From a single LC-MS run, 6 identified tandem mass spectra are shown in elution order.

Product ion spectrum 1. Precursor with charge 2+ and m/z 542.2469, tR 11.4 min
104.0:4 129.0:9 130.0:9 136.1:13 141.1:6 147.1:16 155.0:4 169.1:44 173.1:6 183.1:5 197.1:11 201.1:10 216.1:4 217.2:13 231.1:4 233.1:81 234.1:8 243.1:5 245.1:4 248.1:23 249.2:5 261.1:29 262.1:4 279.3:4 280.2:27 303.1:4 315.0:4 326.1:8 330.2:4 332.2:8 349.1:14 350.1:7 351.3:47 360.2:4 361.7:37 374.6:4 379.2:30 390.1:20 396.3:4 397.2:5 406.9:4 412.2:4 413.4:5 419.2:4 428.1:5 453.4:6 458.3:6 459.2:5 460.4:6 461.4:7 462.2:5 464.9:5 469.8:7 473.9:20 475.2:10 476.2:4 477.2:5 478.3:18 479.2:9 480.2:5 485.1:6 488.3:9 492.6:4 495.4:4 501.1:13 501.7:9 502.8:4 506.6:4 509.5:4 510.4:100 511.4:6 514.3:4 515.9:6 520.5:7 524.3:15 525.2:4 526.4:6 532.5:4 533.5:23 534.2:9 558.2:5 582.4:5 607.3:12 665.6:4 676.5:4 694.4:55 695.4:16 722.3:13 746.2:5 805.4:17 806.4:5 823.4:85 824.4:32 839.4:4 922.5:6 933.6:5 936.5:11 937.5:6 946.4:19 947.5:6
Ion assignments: 129.0 [y1-H2O] | 147.1 [y1] | 233.1 [a2] | 243.1 [b2-H2O] | 248.1 [y2] | 261.1 [b2] | 332.2 [y3-NH3] | 349.1 [y3] | 390.1 [b3] | 477.2 [b4] | 478.3 [y4] | 533.5 [prec-H2O++] | 607.3 [y5] | 694.4 [y6] | 695.4 [y6 isotope] | 805.4 [y7-H2O] | 823.4 [y7] | 824.4 [y7 isotope] | 936.5 [y8] | 937.5 [y8 isotope]
Assignment: M(ox)LESEETTK
Reliability: secure, 99%
Backbone bonds with an ion: 8 of 8
Measured neutral mass: 1082.479 Da

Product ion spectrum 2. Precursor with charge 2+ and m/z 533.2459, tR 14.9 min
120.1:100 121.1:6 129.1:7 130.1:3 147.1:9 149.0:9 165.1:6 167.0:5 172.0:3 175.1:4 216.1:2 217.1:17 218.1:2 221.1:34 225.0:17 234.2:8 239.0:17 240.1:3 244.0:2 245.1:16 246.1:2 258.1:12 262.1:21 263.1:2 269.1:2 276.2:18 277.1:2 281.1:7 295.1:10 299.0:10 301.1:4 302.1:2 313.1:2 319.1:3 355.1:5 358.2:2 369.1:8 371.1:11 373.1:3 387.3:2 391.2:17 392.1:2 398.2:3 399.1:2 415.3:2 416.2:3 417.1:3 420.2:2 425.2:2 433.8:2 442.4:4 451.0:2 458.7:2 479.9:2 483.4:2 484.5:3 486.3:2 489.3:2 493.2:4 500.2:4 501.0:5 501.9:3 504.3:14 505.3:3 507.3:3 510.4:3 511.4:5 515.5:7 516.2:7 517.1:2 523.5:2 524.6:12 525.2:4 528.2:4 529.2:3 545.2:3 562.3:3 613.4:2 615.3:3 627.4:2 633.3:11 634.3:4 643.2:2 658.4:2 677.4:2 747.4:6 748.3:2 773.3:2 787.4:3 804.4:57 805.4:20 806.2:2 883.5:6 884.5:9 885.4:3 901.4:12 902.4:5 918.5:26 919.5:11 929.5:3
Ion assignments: 147.1 [y1] | 234.2 [a2] | 245.1 [b2-NH3] | 258.1 [y2-H2O] | 262.1 [b2] | 276.2 [y2] | 301.1 [b3-H2O] | 319.1 [b3] | 391.2 [y3] | 392.1 [y3 isotope] | 416.2 [b4-NH3] | 486.3 [y4-H2O] | 504.3 [y4] | 505.3 [y4 isotope] | 524.6 [prec-H2O++] | 545.2 [b5-NH3] | 562.3 [b5] | 615.3 [y5-H2O] | 633.3 [y5] | 634.3 [y5 isotope] | 747.4 [y6] | 748.3 [y6 isotope] | 773.3 [b7-NH3] | 787.4 [y7-NH3] | 804.4 [y7] | 805.4 [y7 isotope] | 901.4 [b8-H2O or y8-NH3] | 918.5 [y8]
Assignment: FNGNELDEK
Reliability: secure, 99%
Backbone bonds with an ion: 8 of 8
Measured neutral mass: 1064.477 Da

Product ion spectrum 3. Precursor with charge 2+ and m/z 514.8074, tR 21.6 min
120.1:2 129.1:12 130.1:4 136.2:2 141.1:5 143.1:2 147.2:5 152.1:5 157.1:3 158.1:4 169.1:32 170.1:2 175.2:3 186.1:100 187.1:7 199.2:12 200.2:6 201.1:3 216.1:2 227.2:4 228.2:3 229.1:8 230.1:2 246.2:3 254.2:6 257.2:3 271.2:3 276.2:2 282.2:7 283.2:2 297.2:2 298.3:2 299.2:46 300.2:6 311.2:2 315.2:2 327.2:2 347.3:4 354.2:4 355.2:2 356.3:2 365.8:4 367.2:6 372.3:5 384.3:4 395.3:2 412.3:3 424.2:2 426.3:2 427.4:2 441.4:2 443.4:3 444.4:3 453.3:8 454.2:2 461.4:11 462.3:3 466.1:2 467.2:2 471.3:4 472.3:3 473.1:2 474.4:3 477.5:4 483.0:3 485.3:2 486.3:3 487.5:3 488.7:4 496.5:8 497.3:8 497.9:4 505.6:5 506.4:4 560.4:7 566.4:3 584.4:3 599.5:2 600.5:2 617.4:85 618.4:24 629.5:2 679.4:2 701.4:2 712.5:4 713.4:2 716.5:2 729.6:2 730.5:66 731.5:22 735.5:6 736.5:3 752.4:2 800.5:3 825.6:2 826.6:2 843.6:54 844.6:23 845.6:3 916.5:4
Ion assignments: 129.1 [y1-H2O] | 147.2 [y1] | 158.1 [a2] | 169.1 [b2-NH3] | 186.1 [b2] | 229.1 [y2-NH3] | 246.2 [y2] | 271.2 [a3] | 282.2 [b3-NH3] | 299.2 [b3] | 347.3 [y3] | 384.3 [a4] | 395.3 [b4-NH3] | 412.3 [b4] | 461.4 [y4] | 462.3 [y4 isotope] | 560.4 [y5] | 599.5 [y6-H2O] | 617.4 [y6] | 618.4 [y6 isotope] | 712.5 [y7-H2O] | 730.5 [y7] | 731.5 [y7 isotope] | 843.6 [y8] | 844.6 [y8 isotope]
Assignment: GQLIGVNTVK
Reliability: secure, 99%
Backbone bonds with an ion: 8 of 9
Measured neutral mass: 1027.600 Da

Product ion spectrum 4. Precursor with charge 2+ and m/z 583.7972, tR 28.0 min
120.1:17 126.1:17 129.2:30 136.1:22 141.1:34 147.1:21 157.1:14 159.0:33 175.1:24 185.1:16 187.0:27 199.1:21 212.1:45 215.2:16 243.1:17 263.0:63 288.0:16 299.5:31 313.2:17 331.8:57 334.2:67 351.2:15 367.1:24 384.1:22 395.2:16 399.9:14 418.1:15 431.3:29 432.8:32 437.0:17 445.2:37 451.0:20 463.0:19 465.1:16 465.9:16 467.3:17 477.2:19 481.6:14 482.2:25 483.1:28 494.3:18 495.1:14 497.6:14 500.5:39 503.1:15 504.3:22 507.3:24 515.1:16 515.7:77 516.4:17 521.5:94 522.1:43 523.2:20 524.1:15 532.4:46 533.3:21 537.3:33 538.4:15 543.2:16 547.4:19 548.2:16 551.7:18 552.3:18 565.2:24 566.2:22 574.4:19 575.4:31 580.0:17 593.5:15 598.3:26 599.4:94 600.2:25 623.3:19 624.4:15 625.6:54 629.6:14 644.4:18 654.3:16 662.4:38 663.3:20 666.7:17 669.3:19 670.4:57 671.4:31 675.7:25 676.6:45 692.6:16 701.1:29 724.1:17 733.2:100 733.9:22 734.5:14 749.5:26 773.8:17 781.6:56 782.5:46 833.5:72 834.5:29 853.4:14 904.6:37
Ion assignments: 120.1 [a1] | 136.1 [immonium Y] | 175.1 [y1] | 263.0 [b2] | 334.2 [b3] | 599.4 [y5] | 600.2 [y5 isotope] | 670.4 [y6] | 671.4 [y6 isotope] | 833.5 [y7] | 834.5 [y7 isotope] | 904.6 [y8]
Assignment: M(ox)DAYAPTLIR
Reliability: probable, 90%
Backbone bonds with an ion: 5 of 9
Measured neutral mass: 1165.580 Da

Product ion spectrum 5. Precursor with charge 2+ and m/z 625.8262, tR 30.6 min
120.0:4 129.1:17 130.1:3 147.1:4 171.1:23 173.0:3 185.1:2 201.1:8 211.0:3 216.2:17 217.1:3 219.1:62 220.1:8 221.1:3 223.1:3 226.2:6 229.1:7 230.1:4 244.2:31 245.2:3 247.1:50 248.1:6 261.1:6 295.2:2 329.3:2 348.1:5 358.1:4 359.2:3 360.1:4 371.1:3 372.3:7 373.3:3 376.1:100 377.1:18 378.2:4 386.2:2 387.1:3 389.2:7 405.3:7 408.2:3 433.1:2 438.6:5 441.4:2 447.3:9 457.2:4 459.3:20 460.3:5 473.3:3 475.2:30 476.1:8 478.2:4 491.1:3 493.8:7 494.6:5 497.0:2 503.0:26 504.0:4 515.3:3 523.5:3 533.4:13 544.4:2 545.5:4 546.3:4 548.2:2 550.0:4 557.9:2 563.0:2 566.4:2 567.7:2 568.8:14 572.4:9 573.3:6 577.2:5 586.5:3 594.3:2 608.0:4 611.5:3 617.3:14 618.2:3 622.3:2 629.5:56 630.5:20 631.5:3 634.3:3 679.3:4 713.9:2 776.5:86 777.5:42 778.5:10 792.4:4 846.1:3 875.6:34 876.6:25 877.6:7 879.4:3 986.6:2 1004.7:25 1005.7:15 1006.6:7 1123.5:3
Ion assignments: 120.0 [immonium F] | 129.1 [y1-H2O] | 147.1 [y1] | 219.1 [a2] | 226.2 [y2-H2O] | 229.1 [b2-H2O] | 244.2 [y2] | 247.1 [b2] | 348.1 [a3] | 358.1 [b3-H2O] | 372.3 [y3] | 376.1 [b3] | 377.1 [b3 isotope] | 441.4 [y4-H2O] | 447.3 [a4] | 457.2 [b4-H2O] | 459.3 [y4] | 460.3 [y4 isotope] | 475.2 [b4] | 476.1 [b4 isotope] | 503.0 [y9++] | 568.8 [y10++] | 572.4 [y5] | 594.3 [a5] | 611.5 [y6-H2O] | 622.3 [b5] | 629.5 [y6] | 630.5 [y6 isotope] | 679.3 [b6] | 776.5 [y7] | 777.5 [y7 isotope] | 792.4 [b7] | 875.6 [y8] | 879.4 [b8] | 986.6 [y9-H2O] | 1004.7 [y9] | 1005.7 [y9 isotope]
Assignment: DMEVFGISKPK
Reliability: secure, 99%
Backbone bonds with an ion: 10 of 10
Measured neutral mass: 1249.638 Da

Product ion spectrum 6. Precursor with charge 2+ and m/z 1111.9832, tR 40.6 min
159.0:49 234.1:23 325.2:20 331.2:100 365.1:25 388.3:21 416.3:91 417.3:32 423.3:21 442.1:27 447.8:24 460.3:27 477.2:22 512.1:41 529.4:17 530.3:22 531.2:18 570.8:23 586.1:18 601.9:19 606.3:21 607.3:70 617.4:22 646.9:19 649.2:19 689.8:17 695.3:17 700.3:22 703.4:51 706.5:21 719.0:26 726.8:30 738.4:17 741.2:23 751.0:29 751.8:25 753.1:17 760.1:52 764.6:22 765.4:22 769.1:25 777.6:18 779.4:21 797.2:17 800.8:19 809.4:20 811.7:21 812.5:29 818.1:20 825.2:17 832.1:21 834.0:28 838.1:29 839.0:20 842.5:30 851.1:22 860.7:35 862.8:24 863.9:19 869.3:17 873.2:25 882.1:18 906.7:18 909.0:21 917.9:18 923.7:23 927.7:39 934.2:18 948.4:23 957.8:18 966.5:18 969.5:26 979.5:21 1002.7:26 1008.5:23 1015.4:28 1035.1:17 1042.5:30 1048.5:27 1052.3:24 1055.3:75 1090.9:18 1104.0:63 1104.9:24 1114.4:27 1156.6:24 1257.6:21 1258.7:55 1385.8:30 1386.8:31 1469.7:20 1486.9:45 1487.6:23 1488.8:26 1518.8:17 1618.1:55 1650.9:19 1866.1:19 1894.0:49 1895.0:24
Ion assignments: 416.3 [y4] | 417.3 [y4 isotope] | 442.1 [b4-H2O] | 460.3 [b4] | 530.3 [y5] | 764.6 [y7] | 927.7 [y8] | 948.4 [b8-H2O] | 966.5 [b8] | 1042.5 [y9] | 1156.6 [y10] | 1257.6 [y11] | 1385.8 [y12] | 1386.8 [y12 isotope] | 1469.7 [y13-NH3] | 1486.9 [y13]
Assignment: ADWSNYTQTNDYSFNPTAK
Reliability: secure, 99%
Backbone bonds with an ion: 10 of 18
Measured neutral mass: 2221.952 Da

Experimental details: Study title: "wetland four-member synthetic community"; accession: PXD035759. Sample conditions: organism: Ruminiclostridium cellulolyticum + Desulfovibrio vulgaris + Methanospirillum hungatei + Methanosaeta concilii; strain: H10 + Hildenborough + JF-1 + GP6; material: cells (quad-culture cell pellet); medium: modified VM medium with 10 g/L cellulose. Protein digestion was performed with trypsin. MS2 spectra: HCD, acquired on LTQ Orbitrap Elite. Fragment tolerance: 0.5 m/z.